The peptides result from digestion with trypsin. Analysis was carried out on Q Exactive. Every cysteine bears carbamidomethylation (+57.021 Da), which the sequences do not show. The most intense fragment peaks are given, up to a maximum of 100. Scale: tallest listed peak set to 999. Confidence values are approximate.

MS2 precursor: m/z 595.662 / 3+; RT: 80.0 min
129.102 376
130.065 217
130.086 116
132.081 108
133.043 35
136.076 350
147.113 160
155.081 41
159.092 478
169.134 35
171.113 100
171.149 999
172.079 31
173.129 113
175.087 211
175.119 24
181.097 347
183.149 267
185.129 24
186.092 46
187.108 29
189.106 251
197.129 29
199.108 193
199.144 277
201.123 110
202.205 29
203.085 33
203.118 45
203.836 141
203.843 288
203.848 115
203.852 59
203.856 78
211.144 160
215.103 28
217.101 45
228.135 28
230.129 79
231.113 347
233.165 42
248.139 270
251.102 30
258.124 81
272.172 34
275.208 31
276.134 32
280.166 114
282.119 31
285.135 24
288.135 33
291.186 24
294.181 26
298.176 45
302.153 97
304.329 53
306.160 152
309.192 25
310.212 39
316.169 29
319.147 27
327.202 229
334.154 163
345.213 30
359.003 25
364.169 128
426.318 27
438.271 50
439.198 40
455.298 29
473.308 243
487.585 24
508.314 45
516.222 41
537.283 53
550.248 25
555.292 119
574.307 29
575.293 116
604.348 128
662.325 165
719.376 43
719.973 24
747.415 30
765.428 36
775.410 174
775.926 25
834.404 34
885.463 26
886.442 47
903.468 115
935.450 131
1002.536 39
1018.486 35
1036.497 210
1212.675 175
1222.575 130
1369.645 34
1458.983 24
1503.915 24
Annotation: y(1)-18 129.102, y(1)-17 130.086, y(1) 147.113, a(2) 248.139, b(2)-18 258.124, b(2) 276.134, y(2) 294.181, b(5)-18 555.292, y(5) 575.293, y(6) 662.325, b(7)-18 765.428, y(7) 775.410, y(8)-18 885.463, y(8)-17 886.442, y(8) 903.468, y(9) 1002.536, y(11) 1212.675
Possible sequences:
* QFPTVPIVQLSGSHFK | 0.99
PTMs: none
Calculated monoisotopic mass: 1783.9621 Da
Bond coverage: 9 of 15
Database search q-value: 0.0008
Measured neutral mass: 1783.964 Da
Order taken from the database: Q1-F2, P3-V5, P6-I7, G12-H14